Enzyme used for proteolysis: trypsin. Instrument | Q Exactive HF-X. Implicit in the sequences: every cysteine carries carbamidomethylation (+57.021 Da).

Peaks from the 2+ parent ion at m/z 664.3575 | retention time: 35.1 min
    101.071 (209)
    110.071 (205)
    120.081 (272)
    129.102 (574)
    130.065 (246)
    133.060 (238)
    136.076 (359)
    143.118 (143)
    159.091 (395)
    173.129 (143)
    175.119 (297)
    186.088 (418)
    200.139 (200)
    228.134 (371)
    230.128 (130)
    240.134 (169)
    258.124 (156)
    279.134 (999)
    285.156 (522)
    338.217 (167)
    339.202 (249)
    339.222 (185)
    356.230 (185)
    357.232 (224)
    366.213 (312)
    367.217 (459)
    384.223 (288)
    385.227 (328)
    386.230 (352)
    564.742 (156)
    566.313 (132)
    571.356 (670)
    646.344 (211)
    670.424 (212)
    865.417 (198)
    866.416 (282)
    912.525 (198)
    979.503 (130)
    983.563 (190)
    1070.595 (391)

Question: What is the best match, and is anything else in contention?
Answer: WASANQVPVVTR (prob. 99%)

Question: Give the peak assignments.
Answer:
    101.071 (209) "immonium Q"
    110.071 (205) "?"
    120.081 (272) "?"
    129.102 (574) "?"
    130.065 (246) "?"
    133.060 (238) "?"
    136.076 (359) "?"
    143.118 (143) "?"
    159.091 (395) "immonium W"
    173.129 (143) "?"
    175.119 (297) "y1+"
    186.088 (418) "?"
    200.139 (200) "?"
    228.134 (371) "?"
    230.128 (130) "a2+"
    240.134 (169) "?"
    258.124 (156) "b2+"
    279.134 (999) "?"
    285.156 (522) "?"
    338.217 (167) "?"
    339.202 (249) "?"
    339.222 (185) "?"
    356.230 (185) "?"
    357.232 (224) "?"
    366.213 (312) "?"
    367.217 (459) "?"
    384.223 (288) "?"
    385.227 (328) "?"
    386.230 (352) "?"
    564.742 (156) "?"
    566.313 (132) "?"
    571.356 (670) "y5+"
    646.344 (211) "?"
    670.424 (212) "y6+"
    865.417 (198) "?"
    866.416 (282) "?"
    912.525 (198) "y8+"
    979.503 (130) "?"
    983.563 (190) "y9+"
    1070.595 (391) "y10+"

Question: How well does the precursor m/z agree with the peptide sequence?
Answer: Calculated m/z 664.3595 implies an error of -3.0 ppm.

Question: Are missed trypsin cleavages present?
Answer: Count: 0.

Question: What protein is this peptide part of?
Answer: Probable oxidoreductase (Rv1257c, Q11061, Mycobacterium tuberculosis), residues 59 to 70.

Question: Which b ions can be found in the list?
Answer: b2.